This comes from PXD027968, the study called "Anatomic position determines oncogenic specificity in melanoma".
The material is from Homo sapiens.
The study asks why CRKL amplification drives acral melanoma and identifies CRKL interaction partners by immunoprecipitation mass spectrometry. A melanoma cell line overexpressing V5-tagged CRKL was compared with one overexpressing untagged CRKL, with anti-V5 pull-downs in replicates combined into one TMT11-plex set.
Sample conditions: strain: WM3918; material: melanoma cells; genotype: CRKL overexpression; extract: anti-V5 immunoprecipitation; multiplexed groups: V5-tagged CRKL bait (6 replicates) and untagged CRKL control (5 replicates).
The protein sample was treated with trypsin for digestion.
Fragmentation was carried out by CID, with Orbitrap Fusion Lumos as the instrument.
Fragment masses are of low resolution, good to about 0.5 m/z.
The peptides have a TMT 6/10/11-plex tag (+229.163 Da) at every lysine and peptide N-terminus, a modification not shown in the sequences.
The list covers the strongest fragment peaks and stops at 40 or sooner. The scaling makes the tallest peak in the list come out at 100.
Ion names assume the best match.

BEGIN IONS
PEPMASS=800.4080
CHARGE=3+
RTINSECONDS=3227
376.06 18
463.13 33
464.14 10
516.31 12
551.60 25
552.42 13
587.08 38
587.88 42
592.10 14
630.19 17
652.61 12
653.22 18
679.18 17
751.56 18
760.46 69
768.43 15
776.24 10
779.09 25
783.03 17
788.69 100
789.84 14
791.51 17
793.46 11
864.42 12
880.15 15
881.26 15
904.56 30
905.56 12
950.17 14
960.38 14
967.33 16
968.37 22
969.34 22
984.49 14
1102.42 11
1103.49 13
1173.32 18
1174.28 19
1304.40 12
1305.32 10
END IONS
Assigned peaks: y1 at 376.06; y2 at 463.13; y2 M+1 at 464.14; b9 2+ at 551.60; b10 2+ at 587.08; y3 at 592.10; b4 at 630.19; b11 2+ at 653.22; y4 at 679.18; b13 2+ at 760.46; y5-NH3 at 776.24; y6 at 880.15; b16 2+ at 904.56; y7 at 967.33; b17 2+ at 969.34; b9 at 1102.42; b10 at 1173.32; b11 at 1304.40; b11 M+1 at 1305.32
Best hit: STVLTNGEAAMQSSNSESK - 99%
PTMs: only the fixed ones | Theoretical neutral mass: 2398.2052 Da | Cleavages seen: 10 of 18 | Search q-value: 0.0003 | Source protein: ATP-dependent RNA helicase DDX18 (DDX18, Q9NVP1) | Protein positions: 90-108 | Taxon: Homo sapiens | Neutral mass: 2398.202 Da | Stretches of unproven order: S1-L4, T5-A9, S14-N15